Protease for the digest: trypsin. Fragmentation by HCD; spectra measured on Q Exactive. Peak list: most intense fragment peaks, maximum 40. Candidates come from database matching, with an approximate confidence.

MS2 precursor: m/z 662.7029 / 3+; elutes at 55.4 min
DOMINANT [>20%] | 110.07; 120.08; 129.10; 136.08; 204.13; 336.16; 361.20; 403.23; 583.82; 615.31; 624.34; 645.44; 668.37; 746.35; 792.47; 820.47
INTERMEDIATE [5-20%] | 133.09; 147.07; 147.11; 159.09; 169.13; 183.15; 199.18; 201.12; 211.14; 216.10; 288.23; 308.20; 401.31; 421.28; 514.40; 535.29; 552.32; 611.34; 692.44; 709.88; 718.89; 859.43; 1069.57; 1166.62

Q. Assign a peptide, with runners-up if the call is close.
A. ADRPALPVPPLLMPDAQGK
Probability correct: 0.99

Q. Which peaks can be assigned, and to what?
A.
129.10 y1-H2O
147.11 y1
183.15 internal LP-CO
204.13 y2
211.14 internal LP
308.20 internal PPL
361.20 b7 2+
403.23 y4
421.28 internal PPLL
535.29 y10 2+
552.32 internal PPLLM
583.82 y11 2+
615.31 y6
624.34 b6
746.35 y7
792.47 a8
820.47 b8
859.43 y8
1069.57 y10
1166.62 y11

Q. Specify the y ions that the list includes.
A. y1, y2, y4, y6, y7, y8, y10 and y11.

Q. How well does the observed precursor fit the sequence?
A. m/z calculated: 662.6995. Resulting error: +5.1 ppm.

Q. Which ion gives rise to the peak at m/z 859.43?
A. m/z 859.43 corresponds to y8, i.e. the last 8 residues (LMPDAQGK), charge 1+.

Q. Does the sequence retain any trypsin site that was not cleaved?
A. No missed sites.